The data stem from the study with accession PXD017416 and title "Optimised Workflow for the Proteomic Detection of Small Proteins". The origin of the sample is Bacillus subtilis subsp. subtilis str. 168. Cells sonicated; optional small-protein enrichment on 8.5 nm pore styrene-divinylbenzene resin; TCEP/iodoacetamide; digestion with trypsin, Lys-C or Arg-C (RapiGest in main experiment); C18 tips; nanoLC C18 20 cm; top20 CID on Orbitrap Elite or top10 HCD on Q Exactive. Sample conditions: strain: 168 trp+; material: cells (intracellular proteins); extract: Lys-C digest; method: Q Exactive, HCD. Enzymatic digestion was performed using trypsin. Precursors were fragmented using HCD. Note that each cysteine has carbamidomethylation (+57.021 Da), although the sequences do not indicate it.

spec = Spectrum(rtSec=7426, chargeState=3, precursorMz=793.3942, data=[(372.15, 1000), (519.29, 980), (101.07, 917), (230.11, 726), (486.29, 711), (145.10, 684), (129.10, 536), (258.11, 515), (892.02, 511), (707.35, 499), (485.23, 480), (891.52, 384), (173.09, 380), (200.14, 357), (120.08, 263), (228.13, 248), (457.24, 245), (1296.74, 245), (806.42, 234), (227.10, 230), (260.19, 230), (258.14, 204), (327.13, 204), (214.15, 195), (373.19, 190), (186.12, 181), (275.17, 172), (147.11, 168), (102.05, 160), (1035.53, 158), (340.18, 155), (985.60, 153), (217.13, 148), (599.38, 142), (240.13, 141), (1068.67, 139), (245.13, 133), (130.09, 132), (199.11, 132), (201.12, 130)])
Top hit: TANTDEEARELLTQVGMPFQK
Estimated confidence: fairly high, 90%
Molecular formula: C101H164N28O36S
Theoretical neutral mass: 2377.1584 Da
Share of listed intensity explained: 41%
Backbone bonds with an ion: 7 of 20
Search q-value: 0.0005
Order not shown by the fragments: T1-A2, N3-L12, T13-Q14, G16-M17, P18-F19
Peak annotations:
101.07 immonium Q
102.05 immonium E
120.08 immonium F
129.10 y1-H2O
130.09 y1-NH3
145.10 a2
147.11 y1
173.09 b2
258.14 y2-NH3
275.17 y2
519.29 y4
707.35 y6
806.42 y7
1035.53 y9